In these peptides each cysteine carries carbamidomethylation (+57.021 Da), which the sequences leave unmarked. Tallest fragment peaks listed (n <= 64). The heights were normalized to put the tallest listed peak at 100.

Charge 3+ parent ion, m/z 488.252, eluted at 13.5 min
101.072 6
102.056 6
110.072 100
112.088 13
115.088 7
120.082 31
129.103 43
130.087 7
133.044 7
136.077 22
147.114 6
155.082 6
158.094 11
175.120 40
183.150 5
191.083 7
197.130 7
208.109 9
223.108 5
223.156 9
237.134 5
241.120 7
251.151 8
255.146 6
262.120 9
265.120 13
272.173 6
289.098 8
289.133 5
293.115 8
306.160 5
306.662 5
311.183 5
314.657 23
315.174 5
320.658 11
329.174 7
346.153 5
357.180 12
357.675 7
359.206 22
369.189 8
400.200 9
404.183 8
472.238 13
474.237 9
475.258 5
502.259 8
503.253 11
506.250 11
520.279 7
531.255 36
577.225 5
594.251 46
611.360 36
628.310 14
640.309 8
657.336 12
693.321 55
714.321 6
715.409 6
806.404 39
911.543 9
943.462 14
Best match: KEYVHLVCQMR 0.99
PTMs: only the fixed ones; Chemical formula: C63H103N19O17S2; Share of listed intensity explained: 57%; Cleavages seen: 6 of 10; Organism: Homo sapiens; Observed mass: 1461.734 Da; Residues the ladder does not order: K1-V4, C8-Q9
Interpreted peaks: 101.072: immonium Q; 102.056: immonium E; 110.072: immonium H; 112.088: immonium R-NH3; 133.044: immonium C(cam); 136.077: immonium Y; 158.094: y1-NH3; 175.120: y1; 223.156: HL-CO internal; 237.134: VH internal; 241.120: b2-NH3; 251.151: HL internal; 265.120: EY-CO internal; 289.098: CQ internal; 289.133: y2-NH3; 293.115: EY internal; 306.160: y2; 320.658: b5-NH3++; 329.174: b5++; 400.200: YVH internal; 404.183: b3-NH3; 472.238: y7++; 503.253: b4-NH3; 520.279: b4; 577.225: y4-NH3; 594.251: y4; 640.309: b5-NH3; 657.336: b5; 693.321: y5; 806.404: y6; 943.462: y7

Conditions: Origin (species): Homo sapiens. The proteins were cleaved with trypsin. Fragmentation technique: HCD.